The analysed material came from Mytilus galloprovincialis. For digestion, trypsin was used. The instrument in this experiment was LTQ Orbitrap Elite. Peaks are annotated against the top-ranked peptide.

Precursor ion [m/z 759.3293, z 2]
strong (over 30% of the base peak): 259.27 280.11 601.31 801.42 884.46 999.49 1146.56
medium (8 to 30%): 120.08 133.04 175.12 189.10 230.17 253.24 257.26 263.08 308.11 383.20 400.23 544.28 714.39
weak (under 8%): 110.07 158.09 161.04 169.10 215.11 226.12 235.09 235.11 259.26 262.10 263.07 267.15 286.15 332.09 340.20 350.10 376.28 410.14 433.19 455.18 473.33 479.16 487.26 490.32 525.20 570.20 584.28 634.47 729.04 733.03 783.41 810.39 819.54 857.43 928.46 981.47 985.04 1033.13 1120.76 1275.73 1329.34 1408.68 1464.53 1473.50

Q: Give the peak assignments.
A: 175.12 is y1 +R; 400.23 is y4 +PAG; 487.26 is y5 +S; 544.28 is y6 +G; 601.31 is y7 +G; 714.39 is y8 +I; 801.42 is y9 +S; 308.11 is b2 +C(+57.02)F; 455.18 is b3 +F; 570.20 is b4 +D; 158.09 is y1-NH3; 215.11 is y2-NH3; 286.15 is y3-NH3; 383.20 is y4-NH3; 584.28 is y7-NH3; 783.41 is y9-H2O; 884.46 is y10-CH4SO; 999.49 is y11-CH4SO; 1146.56 is y12-CH4SO; 133.04 is a1; 280.11 is a2; 169.10 is int. PA; 226.12 is int. PAG; 263.07 is int. DM(+15.99); 332.09 is int. DM(+15.99)S-H2O; 350.10 is int. DM(+15.99)S; 410.14 is int. FDM(+15.99); 120.08 is F immonium

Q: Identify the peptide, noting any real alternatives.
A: C(+57.02)FFDM(+15.99)SIGGSPAGR (0.99)

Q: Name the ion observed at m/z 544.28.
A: You are looking at y6 at m/z 544.28, which corresponds to the last 6 residues (GSPAGR), charge 1+.

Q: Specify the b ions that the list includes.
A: b2, b3 and b4.

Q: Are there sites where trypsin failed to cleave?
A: None were missed.